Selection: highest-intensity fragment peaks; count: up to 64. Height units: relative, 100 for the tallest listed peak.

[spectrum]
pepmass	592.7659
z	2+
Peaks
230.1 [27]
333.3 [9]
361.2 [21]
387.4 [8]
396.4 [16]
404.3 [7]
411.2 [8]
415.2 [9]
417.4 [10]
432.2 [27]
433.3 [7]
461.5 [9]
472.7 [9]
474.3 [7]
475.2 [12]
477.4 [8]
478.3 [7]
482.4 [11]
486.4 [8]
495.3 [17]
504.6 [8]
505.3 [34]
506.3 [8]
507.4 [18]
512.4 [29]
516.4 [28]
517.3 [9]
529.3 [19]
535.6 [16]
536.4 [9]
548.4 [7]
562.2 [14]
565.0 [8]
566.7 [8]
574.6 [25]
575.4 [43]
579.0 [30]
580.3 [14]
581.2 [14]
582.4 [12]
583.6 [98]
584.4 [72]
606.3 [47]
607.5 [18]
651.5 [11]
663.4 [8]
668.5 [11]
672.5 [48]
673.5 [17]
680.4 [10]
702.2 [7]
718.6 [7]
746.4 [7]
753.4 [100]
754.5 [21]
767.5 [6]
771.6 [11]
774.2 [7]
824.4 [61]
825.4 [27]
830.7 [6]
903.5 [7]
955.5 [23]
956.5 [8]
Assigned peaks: 230.1 = b2, 361.2 = b3, 415.2 = b4-NH3, 432.2 = b4, 433.3 = b4 isotope, 505.3 = y4, 506.3 = y4 isotope, 562.2 = b5-NH3, 583.6 = precursor-H2O++, 606.3 = y5, 607.5 = y5 isotope, 663.4 = b6-NH3, 680.4 = b6, 753.4 = y6, 754.5 = y6 isotope, 824.4 = y7, 825.4 = y7 isotope, 955.5 = y8, 956.5 = y8 isotope
Peptide matches:
1. DNMAFTTEQK, 99%
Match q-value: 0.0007

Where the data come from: The study covers Bathymodiolus thermophilus and Bathymodiolus azoricus. Enzyme: trypsin. Expect fragment mass errors of up to 0.5 m/z.